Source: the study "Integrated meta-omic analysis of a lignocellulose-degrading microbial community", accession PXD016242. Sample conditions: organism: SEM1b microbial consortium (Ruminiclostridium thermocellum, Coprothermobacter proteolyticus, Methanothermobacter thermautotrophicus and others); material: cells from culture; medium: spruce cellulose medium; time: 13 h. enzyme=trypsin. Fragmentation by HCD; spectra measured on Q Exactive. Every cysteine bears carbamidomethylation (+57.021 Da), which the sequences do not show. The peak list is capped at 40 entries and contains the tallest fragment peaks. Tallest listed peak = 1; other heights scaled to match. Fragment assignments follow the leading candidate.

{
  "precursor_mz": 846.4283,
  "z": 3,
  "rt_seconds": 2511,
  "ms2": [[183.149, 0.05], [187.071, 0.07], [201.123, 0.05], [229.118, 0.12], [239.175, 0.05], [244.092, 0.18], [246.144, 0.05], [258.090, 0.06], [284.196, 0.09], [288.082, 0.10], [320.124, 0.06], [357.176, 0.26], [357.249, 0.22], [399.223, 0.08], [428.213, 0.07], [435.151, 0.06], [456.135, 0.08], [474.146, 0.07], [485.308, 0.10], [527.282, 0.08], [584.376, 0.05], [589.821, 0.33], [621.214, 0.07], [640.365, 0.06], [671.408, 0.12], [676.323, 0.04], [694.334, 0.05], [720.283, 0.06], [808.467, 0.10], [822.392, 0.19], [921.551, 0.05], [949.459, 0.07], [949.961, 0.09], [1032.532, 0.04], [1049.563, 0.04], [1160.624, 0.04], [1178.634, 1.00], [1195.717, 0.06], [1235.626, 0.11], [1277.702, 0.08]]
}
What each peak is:
1178.634: y11+
589.821: y11++
357.176: LDQ internal
357.249: y3+
244.092: DQ internal
229.118: LD internal
671.408: y7+
808.467: y8+
485.308: y5+
288.082: DGD internal
949.961: y18++ isotope
284.196: b3+
1277.702: y12+
527.282: b5+
399.223: b4+
428.213: QLGE internal
949.459: y18++
187.071: GE internal
640.365: b6+
320.124: GDF internal
435.151: DGDF internal
258.090: PC internal
921.551: y9+
694.334: PCLHSV internal
584.376: y6+
201.123: LD-CO internal
1160.624: y11-H2O+
First choice: AVLDQLGEDGDFVPCLHSVGAPLK (prob. 0.99)
Mods: only the fixed ones | Molecular formula: C112H177N29O36S | From protein: Phosphoenolpyruvate carboxykinase [GTP] (pckG, A3DJE3) | Residues: 158-181 | Protein's organism: Acetivibrio thermocellus | Residues whose order the peaks leave open: A1-L3, G7-F12, P14-C15, G20-A21, P22-K24